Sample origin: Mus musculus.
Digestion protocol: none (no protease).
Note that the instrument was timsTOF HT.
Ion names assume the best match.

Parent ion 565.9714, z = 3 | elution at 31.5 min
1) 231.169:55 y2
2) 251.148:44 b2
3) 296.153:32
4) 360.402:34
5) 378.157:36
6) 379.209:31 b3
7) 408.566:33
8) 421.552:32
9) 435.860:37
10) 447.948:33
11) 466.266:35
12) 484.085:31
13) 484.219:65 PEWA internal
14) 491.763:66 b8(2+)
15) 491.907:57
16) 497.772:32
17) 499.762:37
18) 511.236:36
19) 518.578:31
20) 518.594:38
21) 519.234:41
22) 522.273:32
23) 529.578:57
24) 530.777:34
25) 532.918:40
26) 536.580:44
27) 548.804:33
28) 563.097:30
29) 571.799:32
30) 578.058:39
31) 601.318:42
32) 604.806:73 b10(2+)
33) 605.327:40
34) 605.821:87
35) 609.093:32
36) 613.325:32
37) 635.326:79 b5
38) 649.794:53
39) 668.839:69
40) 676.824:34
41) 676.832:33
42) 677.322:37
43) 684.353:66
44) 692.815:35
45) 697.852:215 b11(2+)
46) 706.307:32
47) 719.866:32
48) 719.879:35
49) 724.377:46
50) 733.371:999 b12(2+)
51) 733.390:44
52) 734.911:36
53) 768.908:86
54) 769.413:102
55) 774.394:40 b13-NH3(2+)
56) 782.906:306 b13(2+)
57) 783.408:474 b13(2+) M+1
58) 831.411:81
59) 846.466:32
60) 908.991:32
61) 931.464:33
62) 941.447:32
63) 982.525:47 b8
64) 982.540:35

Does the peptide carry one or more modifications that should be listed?
No.

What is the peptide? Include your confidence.
LHQQQPLHPEWAVL (confident)

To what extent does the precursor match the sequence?
That is an error of +1.8 ppm, since the calculated m/z is 565.9704.

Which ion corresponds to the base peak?
m/z 733.371 = b12(2+); the first 12 residues (LHQQQPLHPEWA), charge 2+.

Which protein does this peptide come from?
Methylmalonyl-CoA mutase, mitochondrial (Mmut, P16332), residues 31 to 44.

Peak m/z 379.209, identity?
m/z 379.209 is due to b3, that is, the first 3 residues (LHQ), charge 1+.